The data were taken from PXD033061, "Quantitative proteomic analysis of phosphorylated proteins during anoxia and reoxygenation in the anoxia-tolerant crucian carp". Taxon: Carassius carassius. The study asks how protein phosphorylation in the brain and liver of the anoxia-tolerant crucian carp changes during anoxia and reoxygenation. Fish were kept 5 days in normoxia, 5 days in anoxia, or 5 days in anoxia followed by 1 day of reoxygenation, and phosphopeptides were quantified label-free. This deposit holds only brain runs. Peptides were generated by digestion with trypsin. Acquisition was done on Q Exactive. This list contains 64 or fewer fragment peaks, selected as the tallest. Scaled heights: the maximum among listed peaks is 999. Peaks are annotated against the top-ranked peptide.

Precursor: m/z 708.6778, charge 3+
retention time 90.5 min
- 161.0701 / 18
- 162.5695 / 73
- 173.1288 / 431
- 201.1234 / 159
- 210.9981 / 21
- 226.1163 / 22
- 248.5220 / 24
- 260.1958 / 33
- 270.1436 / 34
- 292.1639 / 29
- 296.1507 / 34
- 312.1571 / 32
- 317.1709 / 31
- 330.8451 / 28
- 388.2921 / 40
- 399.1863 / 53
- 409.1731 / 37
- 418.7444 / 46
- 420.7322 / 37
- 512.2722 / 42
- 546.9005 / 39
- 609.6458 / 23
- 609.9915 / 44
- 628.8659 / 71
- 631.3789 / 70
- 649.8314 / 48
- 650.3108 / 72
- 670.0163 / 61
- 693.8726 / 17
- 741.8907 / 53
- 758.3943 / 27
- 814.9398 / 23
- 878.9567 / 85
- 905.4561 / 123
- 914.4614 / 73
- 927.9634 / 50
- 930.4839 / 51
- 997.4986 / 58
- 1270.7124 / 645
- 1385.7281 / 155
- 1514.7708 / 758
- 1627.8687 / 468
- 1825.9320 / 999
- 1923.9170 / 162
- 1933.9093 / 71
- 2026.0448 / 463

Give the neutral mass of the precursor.
Evaluating 3 × (m/z − 1.00728) gives 2123.012 Da.

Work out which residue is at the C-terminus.
Lysine (K).

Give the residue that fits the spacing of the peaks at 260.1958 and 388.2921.
gap=128.0963; residue=lysine (K); residue mass=128.0950

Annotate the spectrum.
[(173.1288, "a2"), (201.1234, "b2"), (260.1958, "y2"), (270.1436, "b3-98"), (388.2921, "y3"), (399.1863, "b4-98"), (512.2722, "b5-98"), (631.3789, "y6"), (878.9567, "y16(2+)"), (930.4839, "y9"), (1270.7124, "y12"), (1385.7281, "y13"), (1514.7708, "y14"), (1627.8687, "y15"), (1825.9320, "y17-98"), (1923.9170, "y17")]

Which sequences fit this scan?
SLS[+79.9663]ELEDLRAPSDGADKLK
Estimated confidence: 0.98
Close rivals: n/a

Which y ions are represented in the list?
y2, y3, y6, y9, y12, y13, y14, y15, y16 and y17.

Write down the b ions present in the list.
b2.

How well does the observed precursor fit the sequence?
Calc. m/z 708.6789, error -1.5 ppm.